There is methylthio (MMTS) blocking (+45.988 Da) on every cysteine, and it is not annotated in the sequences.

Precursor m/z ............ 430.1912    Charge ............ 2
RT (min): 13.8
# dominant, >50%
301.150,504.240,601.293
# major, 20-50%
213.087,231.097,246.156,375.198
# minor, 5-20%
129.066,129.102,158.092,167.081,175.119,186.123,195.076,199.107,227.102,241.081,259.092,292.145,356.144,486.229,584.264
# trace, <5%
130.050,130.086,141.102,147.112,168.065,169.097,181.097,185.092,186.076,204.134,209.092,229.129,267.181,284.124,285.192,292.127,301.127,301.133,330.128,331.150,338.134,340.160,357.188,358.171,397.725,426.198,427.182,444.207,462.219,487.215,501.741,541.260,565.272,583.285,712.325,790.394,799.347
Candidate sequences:
- EEPEEAR (firm, 99%)
Modified residues: none | Error: -4.7 ppm | Bond coverage: 5 of 6 | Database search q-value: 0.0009 | Protein match: Uncharacterized protein (AXG93_4486s1110, A0A176W938) | Taxon: Marchantia polymorpha | Precursor neutral mass: 858.368 Da | Order not fixed by the main ion series: none
Peak annotations:
y1	175.119
y2	246.156
y3	375.198
y4	504.240
y5	601.293
y5++	301.150
b2	259.092
b3	356.144
y1-NH3	158.092
y2-NH3	229.129
y3-H2O	357.188
y3-NH3	358.171
y4-H2O	486.229
y4-NH3	487.215
y5-H2O	583.285
y5-NH3	584.264
y5-H2O++	292.145
y6-H2O	712.325
b2-H2O	241.081
b3-H2O	338.134
a2	231.097
int EP-CO	199.107
int EP-H2O	209.092
int EP	227.102
int EEA	330.128
int PEEA	427.182

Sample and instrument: Material from Marchantia polymorpha was analysed. Proteolytic enzyme: trypsin. The peptide ions were fragmented by HCD; the mass spectrometer was Orbitrap Exploris 480.